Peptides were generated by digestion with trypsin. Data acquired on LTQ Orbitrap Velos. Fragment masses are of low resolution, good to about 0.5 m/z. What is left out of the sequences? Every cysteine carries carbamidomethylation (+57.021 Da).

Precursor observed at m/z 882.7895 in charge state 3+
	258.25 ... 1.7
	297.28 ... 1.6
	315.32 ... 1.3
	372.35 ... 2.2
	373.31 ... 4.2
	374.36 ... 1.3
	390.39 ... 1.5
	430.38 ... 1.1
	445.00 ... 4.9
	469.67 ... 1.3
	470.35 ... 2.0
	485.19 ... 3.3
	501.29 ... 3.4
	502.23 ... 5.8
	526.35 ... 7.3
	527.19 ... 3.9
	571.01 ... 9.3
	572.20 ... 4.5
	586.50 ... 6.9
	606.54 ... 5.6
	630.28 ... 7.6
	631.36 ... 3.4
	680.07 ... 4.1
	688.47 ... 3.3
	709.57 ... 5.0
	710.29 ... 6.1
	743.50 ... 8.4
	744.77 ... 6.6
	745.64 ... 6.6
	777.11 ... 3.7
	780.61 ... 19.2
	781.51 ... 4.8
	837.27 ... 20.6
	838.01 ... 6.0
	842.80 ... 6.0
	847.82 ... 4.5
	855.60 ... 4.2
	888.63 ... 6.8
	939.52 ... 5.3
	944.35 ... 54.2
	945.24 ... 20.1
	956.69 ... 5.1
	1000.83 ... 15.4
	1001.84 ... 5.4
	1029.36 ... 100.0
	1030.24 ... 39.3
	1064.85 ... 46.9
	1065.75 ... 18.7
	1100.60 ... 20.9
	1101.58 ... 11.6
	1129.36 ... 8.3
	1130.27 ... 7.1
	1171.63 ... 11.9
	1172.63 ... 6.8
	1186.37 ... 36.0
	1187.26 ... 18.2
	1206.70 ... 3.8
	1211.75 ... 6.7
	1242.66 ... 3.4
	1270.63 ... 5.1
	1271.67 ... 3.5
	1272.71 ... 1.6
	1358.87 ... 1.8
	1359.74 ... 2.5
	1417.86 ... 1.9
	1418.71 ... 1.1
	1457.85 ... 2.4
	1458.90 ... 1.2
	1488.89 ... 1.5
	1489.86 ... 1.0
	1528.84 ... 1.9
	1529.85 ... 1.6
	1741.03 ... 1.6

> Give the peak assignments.
688.47 -> y_6 | 888.63 -> y_8 | 445.00 -> y_8^2+ | 1100.60 -> y_10 | 1171.63 -> y_11 | 1270.63 -> y_12 | 709.57 -> y_13^2+ | 1488.89 -> y_14 | 780.61 -> y_15^2+ | 837.27 -> y_16^2+ | 944.35 -> y_18^2+ | 1000.83 -> y_19^2+ | 1029.36 -> y_20^2+ | 1064.85 -> y_21^2+ | 710.29 -> y_21^3+ | 1129.36 -> y_22^2+ | 1186.37 -> y_23^2+ | 372.35 -> b_3-H2O | 373.31 -> b_3-NH3 | 501.29 -> b_4-H2O | 630.28 -> b_6-NH3 | 743.50 -> b_7-NH3 | 855.60 -> b_8-H2O | 571.01 -> b_11-H2O^2+ | 1211.75 -> b_12-H2O | 606.54 -> b_12-H2O^2+ | 1359.74 -> b_13-NH3 | 680.07 -> b_13-H2O^2+ | 1457.85 -> b_14-H2O | 374.36 -> b_3-NH3 isotope | 1101.58 -> y_10 isotope | 1172.63 -> y_11 isotope | 1271.67 -> y_12 isotope | 1489.86 -> y_14 isotope

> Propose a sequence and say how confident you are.
1) QFNEAGLLTLAAFVAPDAEGREQAK (prob. 0.99)

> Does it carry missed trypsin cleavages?
Count: 1. Location: after R21.

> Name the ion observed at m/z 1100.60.
m/z 1100.60 corresponds to y_10, i.e. the last 10 residues (PDAEGREQAK), charge 1+.

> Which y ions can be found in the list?
y6, y8, y10, y11, y12, y13, y14, y15, y16, y18, y19, y20, y21, y22 and y23.